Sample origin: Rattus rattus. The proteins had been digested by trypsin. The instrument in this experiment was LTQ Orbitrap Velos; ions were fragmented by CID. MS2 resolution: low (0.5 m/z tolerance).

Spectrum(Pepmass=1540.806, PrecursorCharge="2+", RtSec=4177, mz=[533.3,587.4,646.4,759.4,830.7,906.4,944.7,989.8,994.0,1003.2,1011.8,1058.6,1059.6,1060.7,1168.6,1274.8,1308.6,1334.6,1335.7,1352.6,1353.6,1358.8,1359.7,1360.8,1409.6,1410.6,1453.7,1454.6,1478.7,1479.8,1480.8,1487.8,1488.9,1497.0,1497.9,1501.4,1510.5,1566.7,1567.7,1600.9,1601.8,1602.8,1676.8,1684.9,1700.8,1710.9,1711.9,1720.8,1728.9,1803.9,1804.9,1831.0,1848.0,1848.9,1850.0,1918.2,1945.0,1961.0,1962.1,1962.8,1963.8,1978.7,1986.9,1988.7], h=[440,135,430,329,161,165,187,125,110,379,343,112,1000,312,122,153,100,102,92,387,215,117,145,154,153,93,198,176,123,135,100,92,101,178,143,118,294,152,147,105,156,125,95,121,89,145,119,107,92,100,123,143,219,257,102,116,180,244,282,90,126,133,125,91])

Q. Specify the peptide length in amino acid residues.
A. 25 residues long.

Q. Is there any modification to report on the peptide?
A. Yes, it carries an iTRAQ 8-plex tag on the N-terminus.

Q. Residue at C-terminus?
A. Arginine (R)

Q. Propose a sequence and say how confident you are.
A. [+304.2054]-VEIIANDQGNRITPSYVAFTPEGER - 0.99

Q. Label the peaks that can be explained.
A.
- 587.4: y5
- 906.4: y8
- 1168.6: y10
- 1352.6: y12
- 1453.7: y13
- 1566.7: y14
- 1011.8: y18(2+)
- 1274.8: y23(2+)
- 533.3: b2
- 646.4: b3
- 759.4: b4
- 830.7: b5
- 944.7: b6
- 1059.6: b7
- 1358.8: b10
- 1728.9: b13
- 1360.8: b22(2+)
- 1334.6: y12-H2O
- 1497.0: b11-H2O
- 1710.9: b13-H2O
- 1060.7: b7 isotope
- 1335.7: y12-H2O isotope
- 1353.6: y12 isotope
- 1454.6: y13 isotope
- 1567.7: y14 isotope

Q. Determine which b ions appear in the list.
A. b2, b3, b4, b5, b6, b7, b10, b13 and b22.

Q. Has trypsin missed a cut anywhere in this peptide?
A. The missed-cleavage count is 1, with no cut after R11.

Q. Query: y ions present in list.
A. y5, y8, y10, y12, y13, y14, y18 and y23.